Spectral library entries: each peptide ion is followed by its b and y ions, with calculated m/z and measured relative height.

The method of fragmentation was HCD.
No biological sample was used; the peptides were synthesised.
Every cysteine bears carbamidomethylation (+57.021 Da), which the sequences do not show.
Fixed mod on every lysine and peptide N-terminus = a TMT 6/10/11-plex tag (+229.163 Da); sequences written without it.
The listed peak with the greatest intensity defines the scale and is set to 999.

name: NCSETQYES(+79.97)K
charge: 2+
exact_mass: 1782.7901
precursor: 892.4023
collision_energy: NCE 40
peak_mz: [344.213,376.276,504.244,591.276,720.318,821.366,949.425,1112.488,1241.531]
ab: [919,709,629,549,969,729,999,410,340]
ion: ["b1","y1","b2","b3","b4","b5","b6","b7","b8"]

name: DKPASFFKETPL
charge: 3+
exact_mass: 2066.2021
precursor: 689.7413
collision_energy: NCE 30
peak_mz: [229.155,330.202,345.197,351.731,400.258,435.776,479.292,552.826,626.361,702.455,804.990,816.503,862.013,869.511,920.035,963.571,1110.640,1197.672,1365.762]
ab: [999,97,419,419,32,258,226,290,193,97,129,97,226,226,516,97,32,32,64]
ion: ["y2","y3","b1","b2^2","b3^2","b4^2","b5^2","b6^2","b7^2","b2","b8^2","y5","y11^2","b9^2","b10^2","y6","y7","y8","y10"]

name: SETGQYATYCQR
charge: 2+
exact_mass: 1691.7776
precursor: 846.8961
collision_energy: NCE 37
peak_mz: [175.119,303.178,317.202,446.245,463.208,547.292,604.314,626.271,727.319,732.373,798.356,895.436,961.420,966.473,1067.521,1089.478,1146.500,1230.584,1247.547,1376.590,1518.673]
ab: [789,130,390,569,170,280,210,190,200,999,290,599,330,470,380,90,390,200,519,230,230]
ion: ["y1","y2","b1","b2","y3","b3","b4","y4","y5","b5","y6","b6","y7","b7","b8","y8","y9","b9","y10","y11","b11"]

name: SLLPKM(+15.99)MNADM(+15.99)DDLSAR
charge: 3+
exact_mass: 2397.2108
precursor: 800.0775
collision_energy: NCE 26
peak_mz: [175.119,246.156,317.202,333.188,430.286,446.272,499.344,543.370,561.299,572.862,638.382,676.326,695.404,730.922,788.436,823.361,919.467,928.431,976.980]
ab: [418,93,279,70,534,999,279,790,511,93,46,93,70,46,139,116,46,46,70]
ion: ["y1","y2","b1","y3","b2","y4","b5^2","b3","y5","b6^2","b7^2","y6","b8^2","b9^2","b10^2","y7","b12^2","y14^2","b13^2"]

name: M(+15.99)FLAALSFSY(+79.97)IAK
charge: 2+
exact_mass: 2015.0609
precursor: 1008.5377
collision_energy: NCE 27
peak_mz: [376.276,377.206,447.313,524.274,560.397,637.358,708.395,779.432,890.459,892.516,979.548,1037.527,1124.559,1237.643,1308.680,1379.717,1639.870]
ab: [919,360,350,210,130,470,509,460,270,689,310,300,999,450,330,390,180]
ion: ["y1","b1","y2","b2","y3","b3","b4","b5","y5","b6","b7","y6","y7","y8","y9","y10","y12"]